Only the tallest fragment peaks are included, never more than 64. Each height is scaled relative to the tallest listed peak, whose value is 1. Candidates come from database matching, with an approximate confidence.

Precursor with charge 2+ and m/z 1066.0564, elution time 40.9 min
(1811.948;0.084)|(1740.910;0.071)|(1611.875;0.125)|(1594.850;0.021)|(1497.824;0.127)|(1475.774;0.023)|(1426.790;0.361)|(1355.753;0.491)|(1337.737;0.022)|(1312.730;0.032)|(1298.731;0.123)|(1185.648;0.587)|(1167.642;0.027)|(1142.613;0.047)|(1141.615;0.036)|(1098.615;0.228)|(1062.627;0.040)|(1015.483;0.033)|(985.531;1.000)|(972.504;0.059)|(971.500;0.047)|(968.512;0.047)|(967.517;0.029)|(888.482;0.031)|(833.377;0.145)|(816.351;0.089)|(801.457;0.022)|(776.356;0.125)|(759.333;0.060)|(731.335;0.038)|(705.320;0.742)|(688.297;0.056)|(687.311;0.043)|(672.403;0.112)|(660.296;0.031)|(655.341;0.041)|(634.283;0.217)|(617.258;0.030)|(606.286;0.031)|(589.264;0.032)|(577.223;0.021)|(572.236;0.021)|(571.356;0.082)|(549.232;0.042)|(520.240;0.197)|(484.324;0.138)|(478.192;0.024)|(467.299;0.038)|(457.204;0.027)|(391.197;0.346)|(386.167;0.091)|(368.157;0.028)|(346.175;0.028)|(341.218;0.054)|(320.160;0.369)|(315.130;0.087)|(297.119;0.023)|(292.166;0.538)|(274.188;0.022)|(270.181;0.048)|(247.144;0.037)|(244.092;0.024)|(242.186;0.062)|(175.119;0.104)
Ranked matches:
- [+57.0215]-VYAENAAGLSLPSETSPLVR (tentative, 60%)
Explained peaks:
m/z 985.531: y9
m/z 705.320: b6
m/z 1185.648: y11
m/z 292.166: a2
m/z 1355.753: y13
m/z 320.160: b2
m/z 1426.790: y14
m/z 391.197: b3
m/z 1098.615: y10
m/z 634.283: b5
m/z 520.240: b4
m/z 833.377: b8
m/z 484.324: y4
m/z 1497.824: y15
m/z 1611.875: y16
m/z 776.356: b7
m/z 1298.731: y12
m/z 672.403: y6
m/z 175.119: y1
m/z 386.167: int AENA
m/z 816.351: b8-17
m/z 315.130: int AEN
m/z 1811.948: y18
m/z 571.356: y5
m/z 1740.910: y17
m/z 759.333: b7-17
m/z 688.297: b6-17
m/z 968.512: y9-17
m/z 687.311: b6-18
m/z 467.299: y4-17
m/z 1015.483: b10-18
m/z 888.482: y8
m/z 606.286: a5
m/z 617.258: b5-17
m/z 967.517: y9-18
m/z 1167.642: y11-18
m/z 244.092: int EN
m/z 478.192: int YAEN
m/z 297.119: int AEN-18
m/z 274.188: y2
m/z 1337.737: y13-18
m/z 1594.850: y16-17

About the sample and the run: Source species: Sus scrofa domesticus. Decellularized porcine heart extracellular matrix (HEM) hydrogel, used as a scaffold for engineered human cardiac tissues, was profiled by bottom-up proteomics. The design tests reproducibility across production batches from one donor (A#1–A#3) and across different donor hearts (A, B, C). Sample conditions: material: decellularized heart extracellular matrix hydrogel. The peptides result from digestion with trypsin. Mass spectrometer: Q Exactive HF. Fragmentation method: HCD.